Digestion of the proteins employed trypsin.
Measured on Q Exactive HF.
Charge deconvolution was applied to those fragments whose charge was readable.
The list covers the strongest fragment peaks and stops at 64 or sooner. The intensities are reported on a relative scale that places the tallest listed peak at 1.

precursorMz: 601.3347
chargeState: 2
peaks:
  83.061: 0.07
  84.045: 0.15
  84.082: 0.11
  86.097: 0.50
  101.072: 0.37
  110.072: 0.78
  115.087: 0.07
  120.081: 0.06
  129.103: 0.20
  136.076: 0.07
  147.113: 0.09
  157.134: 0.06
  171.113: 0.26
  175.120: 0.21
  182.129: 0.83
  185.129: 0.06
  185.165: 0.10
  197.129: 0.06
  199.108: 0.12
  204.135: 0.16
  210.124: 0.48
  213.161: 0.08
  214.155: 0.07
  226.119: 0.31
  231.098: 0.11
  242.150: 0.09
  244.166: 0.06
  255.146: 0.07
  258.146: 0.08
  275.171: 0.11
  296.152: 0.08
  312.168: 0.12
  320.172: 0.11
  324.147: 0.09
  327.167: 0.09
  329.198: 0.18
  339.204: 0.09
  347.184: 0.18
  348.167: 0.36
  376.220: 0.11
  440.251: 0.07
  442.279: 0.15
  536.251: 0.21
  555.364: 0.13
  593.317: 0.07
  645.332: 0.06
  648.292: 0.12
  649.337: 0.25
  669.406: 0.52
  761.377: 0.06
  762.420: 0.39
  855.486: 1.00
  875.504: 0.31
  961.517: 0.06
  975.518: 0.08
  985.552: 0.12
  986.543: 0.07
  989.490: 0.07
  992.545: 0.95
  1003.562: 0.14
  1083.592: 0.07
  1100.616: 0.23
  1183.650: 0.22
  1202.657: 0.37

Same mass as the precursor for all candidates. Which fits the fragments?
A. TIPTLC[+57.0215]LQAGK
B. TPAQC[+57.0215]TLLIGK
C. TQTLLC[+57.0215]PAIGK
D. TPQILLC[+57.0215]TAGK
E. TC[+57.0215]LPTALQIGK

D
Match counts for b and y ions: 4 for A, 5 for B, 4 for C, 13 for D and 3 for E.

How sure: very strong
Explained peaks: 84.05 (Imm-Q-NH3), 84.08 (Imm-K-NH3), 86.10 (Imm-L/I), 101.07 (Imm-Q), 129.10 (y1-H2O), 147.11 (y1), 171.11 (a2), 199.11 (b2), 204.14 (y2), 258.15 (y3-NH3), 275.17 (y3), 327.17 (b3), 339.20 (int(PQI)), 376.22 (y4), 440.25 (b4), 536.25 (y5), 649.34 (y6), 762.42 (y7), 875.50 (y8), 985.55 (y9-H2O), 986.54 (y9-NH3), 1003.56 (y9), 1083.59 (y10-NH3), 1100.62 (y10)